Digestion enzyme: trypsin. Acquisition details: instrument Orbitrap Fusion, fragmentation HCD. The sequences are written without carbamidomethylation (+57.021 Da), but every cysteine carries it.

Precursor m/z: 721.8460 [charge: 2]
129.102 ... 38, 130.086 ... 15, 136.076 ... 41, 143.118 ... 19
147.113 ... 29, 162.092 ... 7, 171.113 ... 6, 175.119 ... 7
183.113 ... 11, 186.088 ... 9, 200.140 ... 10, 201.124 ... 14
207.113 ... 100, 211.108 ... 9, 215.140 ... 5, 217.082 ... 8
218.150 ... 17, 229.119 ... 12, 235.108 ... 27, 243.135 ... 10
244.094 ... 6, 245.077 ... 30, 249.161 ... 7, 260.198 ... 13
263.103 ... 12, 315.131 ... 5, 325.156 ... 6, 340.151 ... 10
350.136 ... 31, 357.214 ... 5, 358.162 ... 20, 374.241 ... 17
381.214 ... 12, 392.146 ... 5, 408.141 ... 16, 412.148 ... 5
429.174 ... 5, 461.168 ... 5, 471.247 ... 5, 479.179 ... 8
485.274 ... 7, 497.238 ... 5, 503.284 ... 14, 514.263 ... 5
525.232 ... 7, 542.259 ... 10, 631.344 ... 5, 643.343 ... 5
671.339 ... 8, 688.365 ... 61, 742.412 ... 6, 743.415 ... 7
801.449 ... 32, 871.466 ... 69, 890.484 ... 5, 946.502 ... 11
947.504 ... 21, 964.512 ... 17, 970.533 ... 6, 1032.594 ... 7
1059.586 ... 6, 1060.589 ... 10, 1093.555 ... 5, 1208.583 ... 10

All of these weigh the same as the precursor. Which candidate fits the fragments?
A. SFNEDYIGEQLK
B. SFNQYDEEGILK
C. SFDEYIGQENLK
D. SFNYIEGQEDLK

Answer: C

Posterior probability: 99%
Assignments: 129.10 = y1-H2O | 130.09 = y1-NH3 | 136.08 = Imm-Y | 143.12 = internal IG-CO | 147.11 = y1 | 171.11 = internal IG | 186.09 = internal GQ | 207.11 = a2 | 217.08 = internal DE-CO | 235.11 = b2 | 244.09 = internal EN | 245.08 = internal DE | 260.20 = y2 | 263.10 = internal FD | 315.13 = internal GQE | 350.14 = b3 | 357.21 = y3-NH3 | 374.24 = y3 | 392.15 = internal FDE | 408.14 = internal DEY | 429.17 = internal GQEN | 461.17 = b4-H2O | 479.18 = b4 | 485.27 = y4-H2O | 503.28 = y4 | 631.34 = y5 | 671.34 = y6-NH3 | 688.37 = y6 | 801.45 = y7 | 946.50 = y8-H2O | 964.51 = y8 | 1093.56 = y9 | 1208.58 = y10